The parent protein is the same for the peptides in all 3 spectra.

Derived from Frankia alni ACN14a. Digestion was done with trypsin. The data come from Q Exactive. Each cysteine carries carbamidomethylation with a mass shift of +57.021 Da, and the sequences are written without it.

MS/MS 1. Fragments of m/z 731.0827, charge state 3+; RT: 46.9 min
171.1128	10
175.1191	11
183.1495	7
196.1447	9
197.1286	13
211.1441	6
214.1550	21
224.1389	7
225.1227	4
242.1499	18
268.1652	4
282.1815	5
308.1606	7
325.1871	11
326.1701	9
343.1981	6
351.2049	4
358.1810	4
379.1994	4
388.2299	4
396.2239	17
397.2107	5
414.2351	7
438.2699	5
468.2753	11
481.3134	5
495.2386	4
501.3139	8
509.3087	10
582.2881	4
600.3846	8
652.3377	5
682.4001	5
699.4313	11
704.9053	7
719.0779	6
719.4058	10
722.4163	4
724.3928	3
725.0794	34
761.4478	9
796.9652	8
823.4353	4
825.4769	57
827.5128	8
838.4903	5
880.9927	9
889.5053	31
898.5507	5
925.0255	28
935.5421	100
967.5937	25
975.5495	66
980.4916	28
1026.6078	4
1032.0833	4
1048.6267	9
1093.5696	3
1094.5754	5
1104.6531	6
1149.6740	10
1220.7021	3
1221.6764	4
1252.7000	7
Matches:
  QLTAQGALRPEQAGAVVLAAAR [99%]
Fragment assignments: 175.1191 = y1; 388.2299 = y4; 501.3139 = y5; 600.3846 = y6; 827.5128 = y9; 898.5507 = y10; 1026.6078 = y11; 1252.7000 = y13; 704.9053 = y14(2+); 761.4478 = y15(2+); 796.9652 = y16(2+); 825.4769 = y17(2+); 889.5053 = y18(2+); 925.0255 = y19(2+); 975.5495 = y20(2+); 1032.0833 = y21(2+); 242.1499 = b2; 343.1981 = b3; 414.2351 = b4; 880.9927 = y18-17(2+); 224.1389 = b2-18; 225.1227 = b2-17; 325.1871 = b3-18; 326.1701 = b3-17; 396.2239 = b4-18; 397.2107 = b4-17; 582.2881 = b6-17; 652.3377 = b7-18; 214.1550 = a2; 725.0794 = p-18(3+); 171.1128 = int(AV)
Probable second peptide in the scan: AGIATLPGVTVHLGR, 2+, precursor 731.43. Ions: 682.4001 = y6; 838.4903 = y8; 935.5421 = y9; 1048.6267 = y10; 1149.6740 = y11

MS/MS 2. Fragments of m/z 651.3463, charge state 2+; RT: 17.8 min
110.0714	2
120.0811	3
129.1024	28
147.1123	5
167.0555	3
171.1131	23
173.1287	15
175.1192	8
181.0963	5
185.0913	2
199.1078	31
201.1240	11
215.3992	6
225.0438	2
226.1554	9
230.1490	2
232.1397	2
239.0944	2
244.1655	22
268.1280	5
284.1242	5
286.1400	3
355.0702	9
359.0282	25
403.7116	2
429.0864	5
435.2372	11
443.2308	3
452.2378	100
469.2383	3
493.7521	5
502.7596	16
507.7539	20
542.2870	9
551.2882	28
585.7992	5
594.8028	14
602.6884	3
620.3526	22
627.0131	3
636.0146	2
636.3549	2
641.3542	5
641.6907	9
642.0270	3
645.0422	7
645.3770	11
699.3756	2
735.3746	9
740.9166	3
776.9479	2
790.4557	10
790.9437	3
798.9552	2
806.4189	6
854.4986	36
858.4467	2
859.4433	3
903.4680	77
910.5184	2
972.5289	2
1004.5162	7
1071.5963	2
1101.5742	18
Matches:
  ISPTPADGKPYR [99%]
Fragment assignments: 175.1192 = y1; 435.2372 = y3; 620.3526 = y5; 735.3746 = y6; 806.4189 = y7; 403.7116 = y7(2+); 903.4680 = y8; 452.2378 = y8(2+); 1004.5162 = y9; 502.7596 = y9(2+); 1101.5742 = y10; 551.2882 = y10(2+); 594.8028 = y11(2+); 201.1240 = b2; 443.2308 = y8-18(2+); 493.7521 = y9-18(2+); 542.2870 = y10-18(2+); 585.7992 = y11-18(2+); 173.1287 = a2; 171.1131 = int(PT-28); 181.0963 = int(PT-18); 185.0913 = int(SP); 199.1078 = int(PT); 226.1554 = int(KP); 268.1280 = int(SPT-18); 284.1242 = int(PAD); 286.1400 = int(SPT); 469.2383 = int(PADGK)

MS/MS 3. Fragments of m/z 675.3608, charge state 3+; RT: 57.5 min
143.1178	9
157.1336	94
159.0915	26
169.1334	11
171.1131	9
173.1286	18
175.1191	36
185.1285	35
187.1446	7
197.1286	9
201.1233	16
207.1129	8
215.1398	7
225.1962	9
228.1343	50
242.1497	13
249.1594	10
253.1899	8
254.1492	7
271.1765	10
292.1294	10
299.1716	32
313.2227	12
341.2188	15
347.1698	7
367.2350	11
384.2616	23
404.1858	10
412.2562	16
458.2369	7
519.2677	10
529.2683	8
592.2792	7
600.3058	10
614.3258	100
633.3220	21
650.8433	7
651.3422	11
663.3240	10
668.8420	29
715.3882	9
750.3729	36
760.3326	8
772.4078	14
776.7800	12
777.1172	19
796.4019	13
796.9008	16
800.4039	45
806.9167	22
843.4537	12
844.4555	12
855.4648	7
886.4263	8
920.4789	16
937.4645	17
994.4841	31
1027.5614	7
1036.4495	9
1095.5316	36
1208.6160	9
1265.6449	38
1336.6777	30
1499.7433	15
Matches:
  ALGGLLYAGLTGHWPLGGDR [99%]
Fragment assignments: 175.1191 = y1; 347.1698 = y3; 404.1858 = y4; 614.3258 = y6; 800.4039 = y7; 937.4645 = y8; 994.4841 = y9; 1095.5316 = y10; 1208.6160 = y11; 1265.6449 = y12; 633.3220 = y12(2+); 1336.6777 = y13; 668.8420 = y13(2+); 1499.7433 = y14; 750.3729 = y14(2+); 806.9167 = y15(2+); 920.4789 = y18(2+); 185.1285 = b2; 242.1497 = b3; 299.1716 = b4; 412.2562 = b5; 157.1336 = a2; 271.1765 = a4; 384.2616 = a5; 143.1178 = int(LG-28); 171.1131 = int(LG); 187.1446 = int(LT-28); 197.1286 = int(LT-18); 215.1398 = int(LT); 228.1343 = int(LGG); 292.1294 = int(YAG); 341.2188 = int(LGGL); 159.0915 = imm W

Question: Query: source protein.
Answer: non-specific serine/threonine protein kinase (FRAAL6867, Q0RAQ0).

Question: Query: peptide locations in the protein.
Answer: QLTAQGALRPEQAGAVVLAAAR (152-173), ALGGLLYAGLTGHWPLGGDR (259-278), ISPTPADGKPYR (652-663).

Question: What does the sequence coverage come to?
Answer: 54/673 residues (8%).